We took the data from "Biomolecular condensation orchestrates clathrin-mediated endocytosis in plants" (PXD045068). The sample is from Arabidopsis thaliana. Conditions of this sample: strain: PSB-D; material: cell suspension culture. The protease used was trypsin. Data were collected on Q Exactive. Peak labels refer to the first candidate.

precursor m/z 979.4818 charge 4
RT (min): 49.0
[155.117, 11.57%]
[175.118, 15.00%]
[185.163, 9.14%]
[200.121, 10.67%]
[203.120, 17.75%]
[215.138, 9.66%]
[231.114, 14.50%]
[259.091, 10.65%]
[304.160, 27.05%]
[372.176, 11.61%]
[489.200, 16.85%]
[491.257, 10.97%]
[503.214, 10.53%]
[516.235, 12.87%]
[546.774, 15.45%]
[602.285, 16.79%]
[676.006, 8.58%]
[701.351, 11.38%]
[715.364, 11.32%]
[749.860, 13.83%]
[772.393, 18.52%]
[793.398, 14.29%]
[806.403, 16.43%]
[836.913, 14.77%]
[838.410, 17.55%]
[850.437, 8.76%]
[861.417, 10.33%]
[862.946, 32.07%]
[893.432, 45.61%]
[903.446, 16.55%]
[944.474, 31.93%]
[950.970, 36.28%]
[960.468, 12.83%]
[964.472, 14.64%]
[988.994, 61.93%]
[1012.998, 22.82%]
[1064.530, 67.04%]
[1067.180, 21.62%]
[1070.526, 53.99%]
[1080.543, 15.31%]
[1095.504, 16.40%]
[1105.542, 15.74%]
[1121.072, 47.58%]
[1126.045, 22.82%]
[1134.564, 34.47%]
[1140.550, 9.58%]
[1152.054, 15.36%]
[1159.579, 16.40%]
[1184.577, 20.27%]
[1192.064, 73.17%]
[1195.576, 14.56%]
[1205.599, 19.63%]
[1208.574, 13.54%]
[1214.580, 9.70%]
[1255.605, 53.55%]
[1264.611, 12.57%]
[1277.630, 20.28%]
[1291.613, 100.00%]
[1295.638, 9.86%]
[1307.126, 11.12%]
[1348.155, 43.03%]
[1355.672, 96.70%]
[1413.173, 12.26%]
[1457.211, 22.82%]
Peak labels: y1 (175.118), y2 (304.160), y4 (516.235), y6 (701.351), y7 (838.410), y9 (1080.543), y13++ (772.393), y16++ (960.468), y17++ (988.994), y18++ (1070.526), y19++ (1134.564), y20++ (1192.064), y22++ (1291.613), y22+++ (861.417), y23++ (1348.155), y25++ (1457.211), b2 (231.114), b4 (489.200), b5 (602.285), b6 (715.364), b8 (903.446), y19-NH3++ (1126.045), a2 (203.120), int. EE (259.091), int. EEI (372.176), int. MEEI (503.214)
Possible identities:
#1 VMEEILSTVSMLAQDQYGNYVVQHVLEHGKPDER (almost certain)
Modifications: none; Calculated monoisotopic mass: 3913.8979 Da; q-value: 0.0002; Neutral mass: 3913.898 Da; Stretches of unproven order: V1-M2, S7-T8, S10-M11, A13-Q14, N19-V21, V22-V25, L26-E27, G29-K30, P31-D32